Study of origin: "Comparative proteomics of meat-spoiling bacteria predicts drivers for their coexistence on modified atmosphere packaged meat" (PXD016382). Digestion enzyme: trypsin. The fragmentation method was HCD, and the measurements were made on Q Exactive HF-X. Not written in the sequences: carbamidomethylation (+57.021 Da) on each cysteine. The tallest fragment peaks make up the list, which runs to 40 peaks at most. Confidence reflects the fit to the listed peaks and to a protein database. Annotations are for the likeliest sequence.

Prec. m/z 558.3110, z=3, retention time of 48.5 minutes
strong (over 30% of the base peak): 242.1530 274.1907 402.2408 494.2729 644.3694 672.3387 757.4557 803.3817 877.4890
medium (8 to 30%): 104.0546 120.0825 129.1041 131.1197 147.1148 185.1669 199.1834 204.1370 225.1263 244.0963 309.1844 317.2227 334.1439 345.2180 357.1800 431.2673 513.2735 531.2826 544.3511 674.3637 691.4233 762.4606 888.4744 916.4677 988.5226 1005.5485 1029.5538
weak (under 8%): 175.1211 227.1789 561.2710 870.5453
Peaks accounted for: 803.3817 b7+; 672.3387 b6+; 644.3694 y6+; 757.4557 y7+; 402.2408 y4+; 916.4677 b8+; 531.2826 y5+; 104.0546 Imm-M; 513.2735 y5-H2O+; 147.1148 y1+; 129.1041 y1-H2O+; 1029.5538 b9+; 345.2180 y3+; 888.4744 a8+; 870.5453 y8+
Interpretation: ARVETDMILLEGPTK (99%)
Modifications: none
Molecular formula: C72H125N19O24S
Calculated mass: 1671.8866 Da
Explained intensity: 42%
Bonds covered: 8 of 14
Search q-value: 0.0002
Protein match: UDP-N-acetylglucosamine 1-carboxyvinyltransferase (murA, A0AAW9K6L0)
Residues: 346-360
Neutral mass: 1671.911 Da